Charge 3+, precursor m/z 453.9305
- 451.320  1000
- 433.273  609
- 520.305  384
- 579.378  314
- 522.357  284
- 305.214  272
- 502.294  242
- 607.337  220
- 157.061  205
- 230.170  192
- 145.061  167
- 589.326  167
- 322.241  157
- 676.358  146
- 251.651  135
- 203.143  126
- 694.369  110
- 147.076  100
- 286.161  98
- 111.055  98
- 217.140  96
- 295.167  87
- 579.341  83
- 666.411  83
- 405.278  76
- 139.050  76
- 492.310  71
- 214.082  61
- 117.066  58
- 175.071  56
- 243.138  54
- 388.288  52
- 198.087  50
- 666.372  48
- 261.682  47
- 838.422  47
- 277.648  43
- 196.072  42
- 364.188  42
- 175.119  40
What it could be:
- (+304.21)-QSSSSGAK(+304.21): 99%
PTMs: a TMTpro tag on the N-terminus and a TMTpro tag on K8; Error: +3.4 ppm; Matched intensity: 77%; Bonds covered: 7 of 7; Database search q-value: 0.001; Source protein: Junctophilin-2 (JPH2, Q9BR39); Location: 98-105; Taxon: Homo sapiens; Precursor neutral mass: 1358.770 Da; Residues whose order the peaks leave open: none
Ions assigned: [(451.320, "y1"), (433.273, "b1"), (520.305, "b2"), (579.378, "y3"), (522.357, "y2"), (305.214, "whole tag"), (502.294, "b2-18"), (607.337, "b3"), (157.061, "internal SS-18"), (145.061, "internal SG"), (589.326, "b3-18"), (676.358, "b4-18"), (694.369, "b4"), (147.076, "internal SS-28"), (579.341, "a3"), (666.411, "y4"), (405.278, "a1"), (492.310, "a2"), (117.066, "internal SG-28"), (175.071, "internal SS"), (666.372, "a4"), (261.682, "y2^2+"), (838.422, "b6")]

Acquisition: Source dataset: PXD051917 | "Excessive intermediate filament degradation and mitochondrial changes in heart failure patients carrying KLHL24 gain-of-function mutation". The specimen is from Homo sapiens. Cleaved with trypsin. The spectra come from Orbitrap Exploris 480, and fragmentation was by HCD.